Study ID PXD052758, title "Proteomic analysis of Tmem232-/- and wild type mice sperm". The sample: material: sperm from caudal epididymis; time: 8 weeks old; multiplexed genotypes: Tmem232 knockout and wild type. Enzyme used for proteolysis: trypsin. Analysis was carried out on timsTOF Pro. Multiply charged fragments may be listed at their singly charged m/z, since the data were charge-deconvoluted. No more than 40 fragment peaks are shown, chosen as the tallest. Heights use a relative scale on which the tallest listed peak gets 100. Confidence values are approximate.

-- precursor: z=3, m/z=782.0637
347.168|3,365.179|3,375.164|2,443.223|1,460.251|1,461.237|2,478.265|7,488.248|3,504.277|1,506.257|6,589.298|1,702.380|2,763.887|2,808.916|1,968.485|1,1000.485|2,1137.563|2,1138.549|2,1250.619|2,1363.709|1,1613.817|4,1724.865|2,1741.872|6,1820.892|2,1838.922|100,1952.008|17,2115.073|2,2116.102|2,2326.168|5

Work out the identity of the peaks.
y4 (504.277), y8 (1000.485), y9 +H (1137.563), y10 +I (1250.619), y11 +L (1363.709), y12++ +Y (763.887), y13 +S (1613.817), y14 +Q (1741.872), y15 +P (1838.922), y16 +L (1952.008), y17 +Y (2115.073), b5 (506.257), y14-NH3 (1724.865), y15-H2O (1820.892), b4-H2O (375.164), b5-H2O (488.248), b17-H2O++ (968.485), a5 (478.265), internal PQSYL (589.298), internal PQSYLI (702.380)

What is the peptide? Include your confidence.
AGTYLPQSYLIHEHMVITDR
How sure: almost certain

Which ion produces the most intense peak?
The ion observed at m/z 1838.922 is y15. It represents the last 15 residues (PQSYLIHEHMVITDR), charge 1+.

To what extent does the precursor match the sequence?
The calculated m/z comes out at 782.0633, for an error of +0.5 ppm.

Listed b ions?
b5.